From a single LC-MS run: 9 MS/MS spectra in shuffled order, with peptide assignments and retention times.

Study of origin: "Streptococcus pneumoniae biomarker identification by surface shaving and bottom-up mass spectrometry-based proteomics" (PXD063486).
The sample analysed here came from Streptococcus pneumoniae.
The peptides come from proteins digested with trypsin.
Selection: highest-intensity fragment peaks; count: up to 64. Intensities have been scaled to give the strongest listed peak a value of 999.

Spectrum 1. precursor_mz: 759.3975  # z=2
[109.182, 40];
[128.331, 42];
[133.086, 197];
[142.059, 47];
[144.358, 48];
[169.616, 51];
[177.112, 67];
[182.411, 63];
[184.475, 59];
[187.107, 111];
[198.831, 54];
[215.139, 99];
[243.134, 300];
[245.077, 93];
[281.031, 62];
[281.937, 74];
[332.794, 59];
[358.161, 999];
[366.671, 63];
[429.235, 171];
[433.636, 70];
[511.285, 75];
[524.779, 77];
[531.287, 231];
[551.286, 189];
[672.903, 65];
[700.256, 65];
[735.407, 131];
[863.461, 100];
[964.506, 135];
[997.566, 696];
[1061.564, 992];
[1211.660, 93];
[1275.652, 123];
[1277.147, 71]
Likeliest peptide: IEDVPTQAISM[+15.9949]GIK [0.99]
Assigned peaks:
  358.161 b3+
  1061.564 y10+
  997.566 y10-CH4SO+
  243.134 b2+
  531.287 y10++
  551.286 y5+
  964.506 y9+
  735.407 y7+
  1275.652 y12+
  863.461 y8+
  215.139 a2+
  1211.660 y12-CH4SO+
  245.077 internal-ED
  511.285 internal-PTQAI
RT (min): 60.0

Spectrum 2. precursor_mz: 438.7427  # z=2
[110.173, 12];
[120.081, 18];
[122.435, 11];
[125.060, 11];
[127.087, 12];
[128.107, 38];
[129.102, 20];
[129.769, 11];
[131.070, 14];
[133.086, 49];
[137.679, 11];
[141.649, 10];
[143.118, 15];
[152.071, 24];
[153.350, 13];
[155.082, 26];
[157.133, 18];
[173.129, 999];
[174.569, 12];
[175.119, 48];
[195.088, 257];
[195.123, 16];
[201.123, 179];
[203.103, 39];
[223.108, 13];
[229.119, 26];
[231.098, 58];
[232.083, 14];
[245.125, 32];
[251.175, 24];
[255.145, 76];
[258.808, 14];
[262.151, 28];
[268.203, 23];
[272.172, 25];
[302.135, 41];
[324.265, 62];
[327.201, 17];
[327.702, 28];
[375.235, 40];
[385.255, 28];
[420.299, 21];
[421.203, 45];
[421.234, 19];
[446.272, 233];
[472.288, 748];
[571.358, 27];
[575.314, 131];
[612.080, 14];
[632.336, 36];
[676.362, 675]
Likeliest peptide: SITEAISR [0.99]
Assigned peaks:
  173.129 a2+
  676.362 y6+
  446.272 y4+
  201.123 b2+
  575.314 y5+
  231.098 internal-TE
  175.119 y1+
  302.135 internal-TEA
  375.235 y3+
  203.103 internal-TE-CO
  245.125 y2-NH3+
  262.151 y2+
RT (min): 35.5

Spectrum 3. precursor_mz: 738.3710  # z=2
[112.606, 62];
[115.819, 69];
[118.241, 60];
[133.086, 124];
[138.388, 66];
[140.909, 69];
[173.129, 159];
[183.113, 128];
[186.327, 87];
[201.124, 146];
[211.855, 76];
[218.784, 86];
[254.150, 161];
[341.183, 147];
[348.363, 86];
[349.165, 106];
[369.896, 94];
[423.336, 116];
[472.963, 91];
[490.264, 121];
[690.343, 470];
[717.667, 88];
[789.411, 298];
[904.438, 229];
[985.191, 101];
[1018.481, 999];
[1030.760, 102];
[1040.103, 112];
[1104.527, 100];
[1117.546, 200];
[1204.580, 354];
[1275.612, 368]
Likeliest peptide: VTASVNDVAESVER [0.99]
Assigned peaks:
  1018.481 y9+
  690.343 y6+
  1275.612 y12+
  1204.580 y11+
  789.411 y7+
  904.438 y8+
  1117.546 y10+
  254.150 b3-H2O+
  173.129 a2+
  341.183 b4-H2O+
  201.124 b2+
  183.113 b2-H2O+
  490.264 y4+
RT (min): 48.8

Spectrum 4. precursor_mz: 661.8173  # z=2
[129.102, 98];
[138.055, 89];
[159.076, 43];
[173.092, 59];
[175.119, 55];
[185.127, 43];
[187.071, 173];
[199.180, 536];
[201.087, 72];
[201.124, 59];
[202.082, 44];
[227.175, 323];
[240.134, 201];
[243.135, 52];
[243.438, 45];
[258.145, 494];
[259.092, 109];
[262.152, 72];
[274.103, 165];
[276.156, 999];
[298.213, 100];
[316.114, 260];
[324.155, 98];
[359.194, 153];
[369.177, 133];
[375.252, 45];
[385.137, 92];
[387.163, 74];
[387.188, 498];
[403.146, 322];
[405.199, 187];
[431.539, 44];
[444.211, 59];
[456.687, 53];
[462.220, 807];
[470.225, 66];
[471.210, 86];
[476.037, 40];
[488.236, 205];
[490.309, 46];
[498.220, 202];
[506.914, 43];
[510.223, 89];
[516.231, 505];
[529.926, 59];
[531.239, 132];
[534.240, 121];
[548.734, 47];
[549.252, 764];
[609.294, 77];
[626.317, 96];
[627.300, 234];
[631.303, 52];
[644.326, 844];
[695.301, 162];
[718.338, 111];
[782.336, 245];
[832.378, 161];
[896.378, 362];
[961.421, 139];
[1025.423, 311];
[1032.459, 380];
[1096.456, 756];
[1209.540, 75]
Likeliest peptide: ILAENSGQSM[+15.9949]EK [0.99]
Assigned peaks:
  276.156 y2+
  1096.456 y10+
  199.180 a2+
  258.145 y2-H2O+
  1032.459 y10-CH4SO+
  896.378 y8+
  227.175 b2+
  1025.423 y9+
  782.336 y7+
  695.301 y6+
  832.378 y8-CH4SO+
  359.194 y3-CH4SO+
  961.421 y9-CH4SO+
  718.338 y7-CH4SO+
  298.213 b3+
  129.102 y1-H2O+
  510.223 y4+
  1209.540 y11+
  387.163 internal-NSGQ
  631.303 y6-CH4SO+
  548.734 y10++
RT (min): 23.7

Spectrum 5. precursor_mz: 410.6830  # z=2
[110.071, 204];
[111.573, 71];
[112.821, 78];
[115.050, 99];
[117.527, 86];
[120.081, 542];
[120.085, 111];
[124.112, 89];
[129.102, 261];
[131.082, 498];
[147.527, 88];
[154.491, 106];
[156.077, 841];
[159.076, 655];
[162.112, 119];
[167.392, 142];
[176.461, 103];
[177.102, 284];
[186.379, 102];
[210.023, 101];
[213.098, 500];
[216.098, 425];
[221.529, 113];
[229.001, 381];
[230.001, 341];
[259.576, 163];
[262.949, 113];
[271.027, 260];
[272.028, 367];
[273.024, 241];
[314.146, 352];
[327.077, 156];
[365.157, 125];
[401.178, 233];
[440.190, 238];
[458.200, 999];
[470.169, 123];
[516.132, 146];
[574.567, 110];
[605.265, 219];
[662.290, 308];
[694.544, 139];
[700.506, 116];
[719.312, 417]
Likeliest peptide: TGGFGSTGH [0.99]
Assigned peaks:
  458.200 y5+
  156.077 y1+
  159.076 b2+
  120.081 immonium F
  213.098 y2+
  131.082 a2+
  216.098 b3+
  719.312 y8+
  314.146 y3+
  662.290 y7+
  440.190 y5-H2O+
  401.178 y4+
  605.265 y6+
  110.071 immonium H
  115.050 internal-GG
RT (min): 21.4

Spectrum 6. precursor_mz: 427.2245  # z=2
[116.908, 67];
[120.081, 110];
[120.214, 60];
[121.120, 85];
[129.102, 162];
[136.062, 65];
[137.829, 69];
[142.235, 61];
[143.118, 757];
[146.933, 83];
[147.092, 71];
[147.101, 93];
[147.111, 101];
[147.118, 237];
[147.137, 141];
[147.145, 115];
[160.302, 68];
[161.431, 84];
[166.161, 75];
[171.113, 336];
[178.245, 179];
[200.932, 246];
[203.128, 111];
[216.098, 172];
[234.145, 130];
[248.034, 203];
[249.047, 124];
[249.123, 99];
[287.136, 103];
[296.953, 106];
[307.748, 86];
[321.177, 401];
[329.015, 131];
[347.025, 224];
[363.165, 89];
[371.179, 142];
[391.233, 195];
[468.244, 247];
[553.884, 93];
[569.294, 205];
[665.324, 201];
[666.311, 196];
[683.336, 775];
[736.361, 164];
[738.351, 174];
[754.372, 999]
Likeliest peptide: VANTFSSK [0.99]
Assigned peaks:
  754.372 y7+
  683.336 y6+
  143.118 a2+
  321.177 y3+
  171.113 b2+
  468.244 y4+
  569.294 y5+
  665.324 y6-H2O+
  666.311 y6-NH3+
  216.098 internal-NT
  736.361 y7-H2O+
  129.102 y1-H2O+
  234.145 y2+
  120.081 immonium F
  287.136 internal-ANT
  147.111 y1+
  249.123 internal-TF
  363.165 internal-NTF
RT (min): 22.7

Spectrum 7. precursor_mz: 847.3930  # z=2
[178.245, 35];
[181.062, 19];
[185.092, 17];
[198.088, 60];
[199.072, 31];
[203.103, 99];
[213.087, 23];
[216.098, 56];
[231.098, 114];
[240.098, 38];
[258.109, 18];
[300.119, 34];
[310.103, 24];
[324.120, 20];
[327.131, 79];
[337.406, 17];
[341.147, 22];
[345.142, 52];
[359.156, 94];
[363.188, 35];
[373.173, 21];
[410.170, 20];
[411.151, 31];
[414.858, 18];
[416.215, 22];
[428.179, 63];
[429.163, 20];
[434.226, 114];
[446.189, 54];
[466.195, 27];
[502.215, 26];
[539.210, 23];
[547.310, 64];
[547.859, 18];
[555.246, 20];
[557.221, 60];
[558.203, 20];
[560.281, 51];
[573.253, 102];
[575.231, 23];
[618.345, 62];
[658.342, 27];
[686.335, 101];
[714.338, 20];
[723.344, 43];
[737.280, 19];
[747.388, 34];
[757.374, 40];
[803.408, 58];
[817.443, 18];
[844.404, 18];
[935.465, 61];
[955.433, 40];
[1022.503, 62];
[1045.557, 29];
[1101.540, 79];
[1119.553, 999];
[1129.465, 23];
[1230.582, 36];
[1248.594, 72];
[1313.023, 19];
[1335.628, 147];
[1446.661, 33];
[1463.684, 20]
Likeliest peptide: TEQSEPSSTEAIASEK [0.99]
Assigned peaks:
  1119.553 y11+
  1335.628 y13+
  434.226 y4+
  231.098 b2+
  573.253 internal-PSSTEA
  203.103 a2+
  359.156 b3+
  1101.540 y11-H2O+
  327.131 internal-EQS-H2O
  1248.594 y12+
  547.310 y5+
  428.179 b4-H2O+
  1022.503 y10+
  618.345 y6+
  935.465 y9+
  557.221 b5-H2O+
  198.088 internal-QS-H2O
  216.098 internal-QS
  446.189 b4+
  345.142 internal-EQS
  560.281 y11++
  723.344 y14-H2O++
  240.098 internal-EQ-H2O
  1230.582 y12-H2O+
  363.188 y3+
  747.388 y7+
  1446.661 y14-NH3+
  502.215 internal-PSSTE
  1129.465 b11-H2O+
  575.231 b5+
  213.087 b2-H2O+
  416.215 y4-H2O+
  341.147 b3-H2O+
  373.173 internal-PSST
  429.163 b4-NH3+
  558.203 b5-NH3+
  1463.684 y14+
  258.109 internal-EQ
  185.092 internal-PS
RT (min): 34.4

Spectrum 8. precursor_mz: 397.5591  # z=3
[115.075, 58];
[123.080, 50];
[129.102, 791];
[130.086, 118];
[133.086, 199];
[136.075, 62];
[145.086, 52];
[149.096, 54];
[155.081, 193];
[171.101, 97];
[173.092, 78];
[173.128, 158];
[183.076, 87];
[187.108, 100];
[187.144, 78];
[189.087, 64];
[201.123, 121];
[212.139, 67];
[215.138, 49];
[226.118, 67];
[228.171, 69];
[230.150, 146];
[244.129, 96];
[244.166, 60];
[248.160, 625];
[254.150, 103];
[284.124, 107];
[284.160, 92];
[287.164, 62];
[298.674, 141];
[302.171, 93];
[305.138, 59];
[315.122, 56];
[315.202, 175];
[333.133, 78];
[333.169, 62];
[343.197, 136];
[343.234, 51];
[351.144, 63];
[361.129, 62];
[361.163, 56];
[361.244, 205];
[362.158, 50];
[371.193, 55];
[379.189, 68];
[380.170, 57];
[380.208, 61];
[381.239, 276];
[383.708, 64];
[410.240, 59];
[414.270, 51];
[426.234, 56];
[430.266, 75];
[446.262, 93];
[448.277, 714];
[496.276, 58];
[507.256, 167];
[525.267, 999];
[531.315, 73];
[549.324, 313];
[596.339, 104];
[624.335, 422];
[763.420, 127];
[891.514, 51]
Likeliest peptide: EAVKDVTSLTK [0.99]
Assigned peaks:
  525.267 b5-H2O+
  129.102 y1-H2O+
  448.277 y4+
  248.160 y2+
  624.335 b6-H2O+
  549.324 y5+
  361.244 y3+
  173.128 internal-VT-CO
  230.150 y2-H2O+
  343.197 internal-VKD
  763.420 y7+
  201.123 internal-VT
  130.086 y1-NH3+
  244.129 internal-KD
  302.171 internal-TSL
  446.262 y8++
  284.160 internal-TSL-H2O
  183.076 b2-H2O+
  187.144 internal-LT-CO
  173.092 a2+
  430.266 y4-H2O+
  531.315 y10++
  228.171 internal-VK
  189.087 internal-TS
  410.240 b4-H2O+
  891.514 y8+
  343.234 y3-H2O+
  215.138 internal-LT
RT (min): 61.4

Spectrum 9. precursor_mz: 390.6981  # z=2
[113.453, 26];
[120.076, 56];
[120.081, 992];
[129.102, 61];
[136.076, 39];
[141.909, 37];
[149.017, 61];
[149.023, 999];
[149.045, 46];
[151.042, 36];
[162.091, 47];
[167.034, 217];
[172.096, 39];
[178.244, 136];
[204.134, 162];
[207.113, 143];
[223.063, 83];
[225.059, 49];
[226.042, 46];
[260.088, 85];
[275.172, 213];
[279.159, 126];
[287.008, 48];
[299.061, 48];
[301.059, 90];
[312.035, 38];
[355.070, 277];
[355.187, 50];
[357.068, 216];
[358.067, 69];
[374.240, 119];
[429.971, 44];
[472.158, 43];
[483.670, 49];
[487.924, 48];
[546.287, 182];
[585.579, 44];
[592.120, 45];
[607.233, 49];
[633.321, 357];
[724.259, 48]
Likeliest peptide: FSGDVAGK [0.99]
Assigned peaks:
  120.081 immonium F
  633.321 y7+
  275.172 y3+
  546.287 y6+
  204.134 y2+
  207.113 a2+
  374.240 y4+
  260.088 internal-SGD
  129.102 y1-H2O+
RT (min): 23.9